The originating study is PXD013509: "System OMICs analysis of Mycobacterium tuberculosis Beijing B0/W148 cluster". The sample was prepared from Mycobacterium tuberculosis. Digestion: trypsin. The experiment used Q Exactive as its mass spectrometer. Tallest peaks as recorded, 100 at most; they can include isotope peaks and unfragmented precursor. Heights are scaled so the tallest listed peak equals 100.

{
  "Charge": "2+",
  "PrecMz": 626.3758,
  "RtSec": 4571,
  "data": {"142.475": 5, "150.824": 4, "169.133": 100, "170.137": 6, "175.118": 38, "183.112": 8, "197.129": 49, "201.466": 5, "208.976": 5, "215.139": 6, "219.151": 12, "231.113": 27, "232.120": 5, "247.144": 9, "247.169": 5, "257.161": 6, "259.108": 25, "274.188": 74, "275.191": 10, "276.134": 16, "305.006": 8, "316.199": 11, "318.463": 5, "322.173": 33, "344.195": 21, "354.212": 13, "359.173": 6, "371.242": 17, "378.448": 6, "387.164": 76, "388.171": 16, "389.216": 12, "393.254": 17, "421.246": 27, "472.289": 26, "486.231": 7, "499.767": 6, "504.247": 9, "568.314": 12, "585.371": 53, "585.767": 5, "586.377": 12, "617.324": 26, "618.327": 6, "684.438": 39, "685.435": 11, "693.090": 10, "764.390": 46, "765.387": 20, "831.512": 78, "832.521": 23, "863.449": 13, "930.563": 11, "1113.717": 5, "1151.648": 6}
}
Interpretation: [-17.0265]-QIPVFVLTPVR
Confidence: high, 99%
Runners-up: none in contention
Modifications: cyclisation to pyroglutamate on the N-terminus
Molecular formula: C61H98N14O14
Theoretical neutral mass: 1250.7387 Da
Precursor mass error: -1.3 ppm
Matched intensity: 51%
Bonds covered: 8 of 10
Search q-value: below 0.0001
Order taken from the database: Q1-P3
Ion assignments:
* 175.12 = y1
* 197.13 = a2
* 215.14 = internal LT
* 219.15 = internal VF-CO
* 247.14 = internal VF
* 257.16 = y2-NH3
* 274.19 = y2
* 275.19 = y2 13C
* 322.17 = b3
* 344.20 = internal PVF
* 354.21 = y3-NH3
* 371.24 = y3
* 421.25 = b4
* 472.29 = y4
* 568.31 = b5
* 585.37 = y5
* 586.38 = y5 13C
* 684.44 = y6
* 685.44 = y6 13C
* 831.51 = y7
* 832.52 = y7 13C